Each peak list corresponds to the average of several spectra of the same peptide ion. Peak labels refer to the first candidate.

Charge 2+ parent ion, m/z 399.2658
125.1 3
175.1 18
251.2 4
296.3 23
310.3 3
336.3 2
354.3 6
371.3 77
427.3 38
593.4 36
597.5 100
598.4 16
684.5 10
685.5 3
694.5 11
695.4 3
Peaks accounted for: [(175.1, "y1"), (371.3, "y3"), (597.5, "y5"), (684.5, "y6"), (427.3, "b4"), (354.3, "y3-NH3"), (296.3, "b3-H2O"), (598.4, "y5 isotope"), (685.5, "y6 isotope")]
Match: ISLLPVR [almost certain]
PTMs: none
Formula: C37H68N10O9
Intensity explained: 83%
Cleavages seen: 4 of 6

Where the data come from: Organism(s): Plasmodium falciparum. Method used for fragmentation: CID. Expect fragment mass errors of up to 0.5 m/z.